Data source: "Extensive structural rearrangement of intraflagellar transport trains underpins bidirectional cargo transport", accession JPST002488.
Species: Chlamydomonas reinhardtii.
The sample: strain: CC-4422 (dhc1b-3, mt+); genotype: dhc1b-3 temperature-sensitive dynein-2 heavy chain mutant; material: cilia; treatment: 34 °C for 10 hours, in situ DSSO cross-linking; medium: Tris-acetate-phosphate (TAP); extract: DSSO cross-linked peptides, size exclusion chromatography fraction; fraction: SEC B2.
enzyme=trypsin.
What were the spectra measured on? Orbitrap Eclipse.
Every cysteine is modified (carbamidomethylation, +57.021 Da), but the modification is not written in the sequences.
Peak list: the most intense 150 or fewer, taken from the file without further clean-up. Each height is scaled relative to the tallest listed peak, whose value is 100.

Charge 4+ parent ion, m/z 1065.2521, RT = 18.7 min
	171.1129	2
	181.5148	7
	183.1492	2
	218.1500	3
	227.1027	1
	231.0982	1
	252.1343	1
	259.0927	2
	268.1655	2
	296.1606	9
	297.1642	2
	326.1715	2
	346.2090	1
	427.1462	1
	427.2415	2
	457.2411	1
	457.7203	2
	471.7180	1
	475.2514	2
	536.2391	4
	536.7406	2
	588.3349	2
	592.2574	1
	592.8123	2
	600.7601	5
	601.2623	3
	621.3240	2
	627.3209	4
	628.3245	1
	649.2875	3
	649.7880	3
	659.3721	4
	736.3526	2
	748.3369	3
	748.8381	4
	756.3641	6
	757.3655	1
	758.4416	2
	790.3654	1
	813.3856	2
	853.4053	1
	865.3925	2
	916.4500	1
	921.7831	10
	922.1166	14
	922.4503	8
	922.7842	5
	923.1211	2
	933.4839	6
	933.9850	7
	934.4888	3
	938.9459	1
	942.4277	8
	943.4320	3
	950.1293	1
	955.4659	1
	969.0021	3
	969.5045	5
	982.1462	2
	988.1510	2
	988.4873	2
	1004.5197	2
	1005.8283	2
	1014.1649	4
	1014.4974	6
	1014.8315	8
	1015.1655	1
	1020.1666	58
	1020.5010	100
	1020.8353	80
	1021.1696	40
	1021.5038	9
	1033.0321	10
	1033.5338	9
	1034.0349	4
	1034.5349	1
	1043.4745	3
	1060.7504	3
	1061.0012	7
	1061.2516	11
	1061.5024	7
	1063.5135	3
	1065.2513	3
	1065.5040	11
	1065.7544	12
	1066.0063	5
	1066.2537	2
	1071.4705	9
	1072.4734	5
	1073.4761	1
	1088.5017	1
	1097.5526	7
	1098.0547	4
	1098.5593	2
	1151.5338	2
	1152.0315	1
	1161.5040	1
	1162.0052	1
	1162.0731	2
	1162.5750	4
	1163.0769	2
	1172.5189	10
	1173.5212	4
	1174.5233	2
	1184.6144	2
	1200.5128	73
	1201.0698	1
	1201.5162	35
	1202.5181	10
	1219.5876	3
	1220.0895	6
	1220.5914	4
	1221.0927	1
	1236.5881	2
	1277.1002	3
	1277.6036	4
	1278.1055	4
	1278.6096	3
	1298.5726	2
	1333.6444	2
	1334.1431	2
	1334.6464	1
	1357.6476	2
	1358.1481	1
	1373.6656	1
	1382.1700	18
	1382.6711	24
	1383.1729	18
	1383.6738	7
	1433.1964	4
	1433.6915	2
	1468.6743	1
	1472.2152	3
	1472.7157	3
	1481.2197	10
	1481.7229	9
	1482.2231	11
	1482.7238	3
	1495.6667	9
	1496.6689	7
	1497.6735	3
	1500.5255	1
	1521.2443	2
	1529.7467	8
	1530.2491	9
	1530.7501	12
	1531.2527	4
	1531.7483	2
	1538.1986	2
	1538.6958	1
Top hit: AAQRAEEGEEEPPTPLDDEEGAAPVEREAPAEEVALEQAK
Est. probability: 99%
Mods: none
Elemental formula: C178H281N49O72
Theoretical neutral mass: 4256.9833 Da
Share of listed intensity explained: 91%
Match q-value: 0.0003
Protein's organism: Chlamydomonas reinhardtii
Precursor neutral mass: 4256.979 Da
What each peak is: VA internal 171.1129 | y2 218.1500 | EP internal 227.1027 | EE-CO internal 231.0982 | EE internal 259.0927 | APV internal 268.1655 | PPT internal 296.1606 | PPT internal isotope 297.1642 | PLD internal 326.1715 | y3 346.2090 | b4 427.2415 | y4-H2O 457.2411 | b9++ 471.7180 | y4 475.2514 | b10++ 536.2391 | b10++ isotope 536.7406 | y5 588.3349 | y11++ 592.8123 | b11++ 600.7601 | b11++ isotope 601.2623 | PPTPLD internal 621.3240 | b6 627.3209 | b6 isotope 628.3245 | b12++ 649.2875 | b12++ isotope 649.7880 | y6 659.3721 | b14++ 748.3369 | b14++ isotope 748.8381 | b7 756.3641 | b7 isotope 757.3655 | y7 758.4416 | b8 813.3856 | b16++ 853.4053 | y26+++ 921.7831 | y26+++ isotope 922.1166 | y26+++ 2nd isotope 922.4503 | y26+++ 3rd isotope 922.7842 | y17++ 933.4839 | y17++ isotope 933.9850 | y17++ 2nd isotope 934.4888 | b9 942.4277 | b9 isotope 943.4320 | y27+++ 955.4659 | y18++ 969.0021 | y18++ isotope 969.5045 | y19++ 1004.5197 | y29+++ 1020.1666 | y29+++ isotope 1020.5010 | y29+++ 2nd isotope 1020.8353 | y29+++ 3rd isotope 1021.1696 | y20++ 1033.0321 | y20++ isotope 1033.5338 | y20++ 2nd isotope 1034.0349 | y20++ 3rd isotope 1034.5349 | a10 1043.4745 | precursor-H2O++++ 1060.7504 | precursor-NH3++++ 1061.0012 | precursor-NH3++++ isotope 1061.2516 | precursor-NH3++++ 2nd isotope 1061.5024 | precursor++++ 1065.2513 | precursor++++ isotope 1065.5040 | precursor++++ 2nd isotope 1065.7544 | precursor++++ 3rd isotope 1066.0063 | b10 1071.4705 | b10 isotope 1072.4734 | b10 2nd isotope 1073.4761 | y21++ 1097.5526 | y21++ isotope 1098.0547 | y21++ 2nd isotope 1098.5593 | b22++ 1161.5040 | b22++ isotope 1162.0052 | y22++ 1162.0731 | y22++ isotope 1162.5750 | y22++ 2nd isotope 1163.0769 | a11 1172.5189 | a11 isotope 1173.5212 | a11 2nd isotope 1174.5233 | y11 1184.6144 | b11 1200.5128 | b11 isotope 1201.5162 | b11 2nd isotope 1202.5181 | y23++ 1219.5876 | y23++ isotope 1220.0895 | y23++ 2nd isotope 1220.5914 | y23++ 3rd isotope 1221.0927 | y24++ 1277.1002 | y24++ isotope 1277.6036 | y24++ 2nd isotope 1278.1055 | y24++ 3rd isotope 1278.6096 | y25++ 1333.6444 | y25++ isotope 1334.1431 | y25++ 2nd isotope 1334.6464 | y26-NH3++ 1373.6656 | y26++ 1382.1700 | y26++ isotope 1382.6711 | y26++ 2nd isotope 1383.1729 | y26++ 3rd isotope 1383.6738 | y28-H2O++ 1472.2152 | y28-H2O++ isotope 1472.7157 | y28++ 1481.2197 | y28++ isotope 1481.7229 | y28++ 2nd isotope 1482.2231 | y28++ 3rd isotope 1482.7238 | b14 1495.6667 | b14 isotope 1496.6689 | b14 2nd isotope 1497.6735 | y29-NH3++ 1521.2443 | y29++ 1529.7467 | y29++ isotope 1530.2491 | y29++ 2nd isotope 1530.7501 | y29++ 3rd isotope 1531.2527